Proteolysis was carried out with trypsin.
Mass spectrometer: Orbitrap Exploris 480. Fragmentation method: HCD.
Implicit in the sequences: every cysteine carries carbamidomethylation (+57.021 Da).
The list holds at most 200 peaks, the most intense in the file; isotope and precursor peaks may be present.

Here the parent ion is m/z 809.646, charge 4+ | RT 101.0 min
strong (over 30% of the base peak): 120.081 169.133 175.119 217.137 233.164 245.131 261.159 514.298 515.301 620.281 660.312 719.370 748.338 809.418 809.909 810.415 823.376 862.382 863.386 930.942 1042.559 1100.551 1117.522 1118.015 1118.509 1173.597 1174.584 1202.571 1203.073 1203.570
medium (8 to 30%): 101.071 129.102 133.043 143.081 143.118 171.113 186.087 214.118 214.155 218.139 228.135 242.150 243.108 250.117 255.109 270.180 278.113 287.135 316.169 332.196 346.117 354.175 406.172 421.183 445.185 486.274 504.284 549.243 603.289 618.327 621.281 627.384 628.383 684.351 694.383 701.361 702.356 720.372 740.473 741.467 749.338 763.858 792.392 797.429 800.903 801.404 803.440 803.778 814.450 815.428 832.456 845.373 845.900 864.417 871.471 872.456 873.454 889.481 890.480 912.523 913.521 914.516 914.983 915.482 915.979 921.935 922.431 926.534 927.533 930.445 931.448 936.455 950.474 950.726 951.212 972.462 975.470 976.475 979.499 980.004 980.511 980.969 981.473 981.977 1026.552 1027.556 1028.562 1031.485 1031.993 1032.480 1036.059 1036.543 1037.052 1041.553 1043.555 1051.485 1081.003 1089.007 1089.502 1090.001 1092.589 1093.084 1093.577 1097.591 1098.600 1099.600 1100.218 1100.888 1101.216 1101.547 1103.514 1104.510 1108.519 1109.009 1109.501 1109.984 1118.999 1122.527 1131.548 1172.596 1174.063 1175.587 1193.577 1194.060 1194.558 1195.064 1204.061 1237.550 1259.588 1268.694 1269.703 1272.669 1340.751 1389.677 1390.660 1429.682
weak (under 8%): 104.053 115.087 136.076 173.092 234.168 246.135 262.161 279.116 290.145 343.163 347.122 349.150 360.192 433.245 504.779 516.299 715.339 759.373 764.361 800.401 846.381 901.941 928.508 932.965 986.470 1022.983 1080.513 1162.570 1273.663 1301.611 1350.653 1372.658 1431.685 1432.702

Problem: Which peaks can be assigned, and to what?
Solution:
y1 +R 175.119
y2 +D 290.145
y3 +M 421.183
y4 +Q 549.243
y5 +A 620.281
y6 +Q 748.338
y7 +N 862.382
y8 +I 975.470
y9 +Q 1103.514
y13^2+ 763.858
y15^2+ +LY 901.941
y16^2+ +G 930.445
y17^2+ +T 980.969
y18^2+ +T 1031.485
y19^2+ +D 1089.007
y20^2+ +G 1117.522
y21^2+ +L 1174.063
y22^2+ +G 1202.571
b2 +LF 261.159
b3 +A 332.196
b4 +T 433.245
b5 +A 504.284
b6 +N 618.327
b7 +T 719.370
b8 +I 832.456
b9 +G 889.481
y16-NH3^2+ 921.935
y17-NH3^2+ 972.462
y18-NH3^2+ 1022.983
y20-H2O^2+ 1108.519
y20-NH3^2+ 1109.009
y22-H2O^2+ 1193.577
y22-NH3^2+ 1194.060
b5-H2O 486.274
b7-H2O 701.361
b7-NH3 702.356
b8-H2O 814.450
b8-NH3 815.428
b9-H2O 871.471
b9-NH3 872.456
b11-NH3 1042.559
a2 233.164
int IG-CO 143.118
int IG 171.113
int AT 173.092
int AN 186.087
int QI-CO 214.155
int IN 228.135
int QI 242.150
int NQ 243.108
int TAN 287.135
int GLGD 343.163
immonium Q 101.071
immonium M 104.053
immonium F 120.081
immonium Y 136.076
a2 13C 234.168
b2 13C 262.161
y5 13C 621.281
b7 13C 720.372
y6 13C 749.338
y13^2+ 13C 764.361
y7 13C 863.386
b9-NH3 13C 873.454
b9 13C 890.480
y16-NH3^2+ 13C 922.431
y16^2+ 13C 930.942
y16^2+ 13C2 931.448
y8 13C 976.475
y17^2+ 13C 981.473
y17^2+ 13C2 981.977
y18^2+ 13C 1031.993
b11-NH3 13C 1043.555
y19^2+ 13C 1089.502
y19^2+ 13C2 1090.001
y9 13C 1104.510
y20-NH3^2+ 13C 1109.501
y20^2+ 13C 1118.015
y20^2+ 13C2 1118.509
y22-NH3^2+ 13C 1194.558
y22-NH3^2+ 13C2 1195.064
y22^2+ 13C 1203.073
y22^2+ 13C2 1203.570

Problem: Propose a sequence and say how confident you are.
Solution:
1. LFATANTIGLGDTTGLYHGTQQINQAQMDR (secure)
Likely interfering peptide: VGILDADIYGPSM(ox)PR/2 at m/z 810.41, with b3 270.180, y5 603.289, y6 660.312, b7 684.351, y7 823.376, y8 936.455, y9 1051.485, y10 1122.527, y11 1237.550